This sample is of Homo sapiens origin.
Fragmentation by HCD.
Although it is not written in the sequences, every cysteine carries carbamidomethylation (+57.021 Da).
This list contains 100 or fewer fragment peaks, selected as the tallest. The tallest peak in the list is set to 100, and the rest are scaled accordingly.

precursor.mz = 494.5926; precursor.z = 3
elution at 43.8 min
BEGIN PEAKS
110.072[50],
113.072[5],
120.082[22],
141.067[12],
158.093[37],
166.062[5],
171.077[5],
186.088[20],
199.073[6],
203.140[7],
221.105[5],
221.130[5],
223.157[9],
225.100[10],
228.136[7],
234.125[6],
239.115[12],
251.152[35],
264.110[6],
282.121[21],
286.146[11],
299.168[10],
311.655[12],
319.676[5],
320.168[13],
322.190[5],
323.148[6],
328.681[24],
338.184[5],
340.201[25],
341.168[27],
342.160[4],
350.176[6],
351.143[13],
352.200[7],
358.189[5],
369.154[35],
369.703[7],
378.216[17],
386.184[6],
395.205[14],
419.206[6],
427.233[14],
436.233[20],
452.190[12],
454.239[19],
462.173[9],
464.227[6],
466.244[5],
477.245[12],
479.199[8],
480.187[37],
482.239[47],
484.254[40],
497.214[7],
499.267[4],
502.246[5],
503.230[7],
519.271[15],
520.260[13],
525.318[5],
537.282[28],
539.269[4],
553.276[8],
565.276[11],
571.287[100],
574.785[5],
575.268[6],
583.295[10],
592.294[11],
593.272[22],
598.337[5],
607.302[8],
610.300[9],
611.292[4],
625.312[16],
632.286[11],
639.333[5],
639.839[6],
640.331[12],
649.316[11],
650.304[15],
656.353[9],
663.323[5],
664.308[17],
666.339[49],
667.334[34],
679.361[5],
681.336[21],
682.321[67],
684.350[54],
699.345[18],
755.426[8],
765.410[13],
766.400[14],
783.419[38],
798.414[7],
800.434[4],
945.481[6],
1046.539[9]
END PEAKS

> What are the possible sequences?
NAIHTFVQSGSHLA, almost certain

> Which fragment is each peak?
y2 (203.140) | y3 (340.201) | y4 (427.233) | y5 (484.254) | y6 (571.287) | y6^2 (286.146) | y7 (699.345) | y7^2 (350.176) | y8 (798.414) | y9 (945.481) | y10 (1046.539) | y11^2 (592.294) | y11^3 (395.205) | b2 (186.088) | b4 (436.233) | b5 (537.282) | b6 (684.350) | b7 (783.419) | y3-H2O (322.190) | y5-H2O (466.244) | y6-H2O (553.276) | y7-H2O (681.336) | y7-NH3 (682.321) | y7-H2O^2 (341.168) | y11-H2O^2 (583.295) | y12-H2O^2 (639.839) | y12-NH3^2 (640.331) | b4-NH3 (419.206) | b5-H2O (519.271) | b5-NH3 (520.260) | b6-H2O (666.339) | b7-H2O (765.410) | a2 (158.093) | a6 (656.353) | a7 (755.426) | int HT-H2O (221.105) | int IH-CO (223.157) | int SH (225.100) | int VQ (228.136) | int HT (239.115) | int IH (251.152) | int GSH-H2O (264.110) | int GSH (282.121) | int SHL (338.184) | int IHT (352.200) | int SGSH (369.154) | int HTF (386.184) | int IHTF (499.267) | imm(H) (110.072) | imm(F) (120.082)